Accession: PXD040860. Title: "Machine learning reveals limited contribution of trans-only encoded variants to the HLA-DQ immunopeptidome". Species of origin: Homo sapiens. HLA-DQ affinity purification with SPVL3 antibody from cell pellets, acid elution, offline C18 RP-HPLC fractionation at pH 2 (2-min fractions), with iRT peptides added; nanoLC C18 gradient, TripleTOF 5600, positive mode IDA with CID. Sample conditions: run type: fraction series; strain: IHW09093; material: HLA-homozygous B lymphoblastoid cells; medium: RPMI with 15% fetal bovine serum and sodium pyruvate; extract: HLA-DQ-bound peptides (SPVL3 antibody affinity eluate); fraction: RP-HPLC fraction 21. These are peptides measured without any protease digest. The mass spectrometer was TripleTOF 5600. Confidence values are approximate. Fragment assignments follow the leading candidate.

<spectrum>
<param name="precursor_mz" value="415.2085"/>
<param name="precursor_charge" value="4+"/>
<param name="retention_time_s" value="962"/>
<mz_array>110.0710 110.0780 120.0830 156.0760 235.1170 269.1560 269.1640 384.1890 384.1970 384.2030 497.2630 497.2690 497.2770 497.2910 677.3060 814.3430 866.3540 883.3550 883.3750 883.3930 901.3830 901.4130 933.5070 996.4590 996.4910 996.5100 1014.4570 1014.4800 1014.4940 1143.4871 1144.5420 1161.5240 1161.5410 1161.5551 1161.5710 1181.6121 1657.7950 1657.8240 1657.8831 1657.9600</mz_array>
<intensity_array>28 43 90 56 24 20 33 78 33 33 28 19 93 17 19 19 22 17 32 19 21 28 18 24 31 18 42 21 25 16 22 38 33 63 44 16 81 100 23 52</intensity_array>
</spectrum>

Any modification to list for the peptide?
The answer is no.

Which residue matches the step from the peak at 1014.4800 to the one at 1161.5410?
The gap amounts to 147.0610; the matching residue is phenylalanine (F) at residue mass 147.0684.

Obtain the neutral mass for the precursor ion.
That works out to 1656.805 Da: (m/z − 1.00728) × 4.

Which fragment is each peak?
156.0760 is y1, 269.1640 is y2, 384.1890 is y3, 497.2690 is y4, 1181.6121 is y10, 235.1170 is b2, 677.3060 is b6, 814.3430 is b7, 901.3830 is b8, 1014.4800 is b9, 1161.5410 is b10, 883.3750 is b8-18, 996.4590 is b9-18, 1144.5420 is b10-17, 1657.7950 is precursor, 110.0710 is immonium H, 120.0830 is immonium F

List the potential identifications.
HPNQEAHSLFLDIH [0.99]

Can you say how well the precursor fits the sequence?
Referenced to the computed m/z of 415.2075, the error is +2.4 ppm.

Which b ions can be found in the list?
b2, b6, b7, b8, b9 and b10.